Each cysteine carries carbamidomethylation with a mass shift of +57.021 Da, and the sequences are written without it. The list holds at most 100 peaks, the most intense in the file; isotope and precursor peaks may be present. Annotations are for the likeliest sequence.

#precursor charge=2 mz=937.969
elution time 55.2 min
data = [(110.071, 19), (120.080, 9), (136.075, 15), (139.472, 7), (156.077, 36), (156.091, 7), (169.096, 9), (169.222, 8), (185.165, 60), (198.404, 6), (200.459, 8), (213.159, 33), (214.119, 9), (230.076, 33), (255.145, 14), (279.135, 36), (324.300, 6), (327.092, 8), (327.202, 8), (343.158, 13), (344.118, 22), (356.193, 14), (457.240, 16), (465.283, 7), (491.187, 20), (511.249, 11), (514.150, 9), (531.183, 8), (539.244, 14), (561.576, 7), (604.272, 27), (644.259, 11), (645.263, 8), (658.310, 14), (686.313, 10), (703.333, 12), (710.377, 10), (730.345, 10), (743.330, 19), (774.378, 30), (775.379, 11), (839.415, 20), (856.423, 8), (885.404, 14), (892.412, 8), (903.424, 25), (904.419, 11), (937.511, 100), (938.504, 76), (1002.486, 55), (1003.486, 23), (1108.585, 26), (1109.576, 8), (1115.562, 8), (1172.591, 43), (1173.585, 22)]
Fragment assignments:
imm. H 110.071
imm. F 120.080
y1 156.077
a2 185.165
b2 213.159
int. ND 230.076
y2 255.145
b3 327.202
int. IND 343.158
int. NDN 344.118
y3 356.193
y4 457.240
int. NDNF 491.187
b5-NH3 539.244
y5 604.272
b6-NH3 686.313
b6 703.333
y7-CH4SO 710.377
b7-NH3 743.330
y7 774.378
y7+i 775.379
b8-NH3 856.423
y8-H2O 885.404
y8 903.424
y8+i 904.419
y9 1002.486
y9+i 1003.486
y10 1115.562
y11 1172.591
y11+i 1173.585
Putative IDs:
#1 VINDNFGIVEGLM[Oxidation]TTVH: almost certain
Modified residues: oxidation on M13
Monoisotopic mass: 1873.9244 Da
Backbone bonds with an ion: 12 of 16
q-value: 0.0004
Neutral mass: 1873.923 Da
Peptide ends: one end was not made by the enzyme
Stretches of unproven order: V1-I2, D4-F6, G11-L12

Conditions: Proteins were subjected to digestion with trypsin. Peptides were fragmented with HCD and the spectra were recorded on Q Exactive.